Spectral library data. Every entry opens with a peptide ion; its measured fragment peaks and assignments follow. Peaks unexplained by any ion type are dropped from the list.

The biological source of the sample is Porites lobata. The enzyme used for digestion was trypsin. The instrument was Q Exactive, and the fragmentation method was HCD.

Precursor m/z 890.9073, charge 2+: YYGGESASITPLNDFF
136.076 30 imm Y
166.086 14 y1
244.093 7 internal GGE
299.139 24 a2
312.191 6 internal ITP
313.154 27 y2
325.187 33 internal PLN
327.133 10 b2
331.125 4 internal GGES
343.161 8 internal LND
377.145 27 internal NDF
384.153 7 b3
407.156 21 internal YGGE
426.235 7 internal TPLN
440.214 100 internal PLND
542.224 8 y4
570.219 10 b5
587.283 26 internal PLNDF
639.240 5 b6-18
700.294 4 a7
710.278 6 b7-18
728.285 7 b7
734.352 7 y6-18
735.339 7 y6-17
752.362 60 y6
797.309 7 b8-18
815.324 6 b8
853.410 32 y7
910.393 8 b9-18
1011.441 15 b10-18
1029.456 7 b10
Confidence in the match: 99%

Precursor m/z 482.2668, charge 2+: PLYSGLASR
70.066 98 imm P
86.097 9 imm L/I
112.087 2 imm R-17
136.076 8 imm Y
175.119 5 y1
183.149 100 a2
211.144 49 b2
245.124 2 y2-17
258.145 1 internal SGL
262.151 1 y2
316.162 2 y3-17
329.183 3 internal SGLA
333.188 4 y3
374.207 5 b3
446.272 2 y4
503.293 10 y5
590.325 35 y6
735.379 2 y7-18
736.365 1 y7-17
753.388 63 y7
866.472 16 y8
Confidence in the match: 99%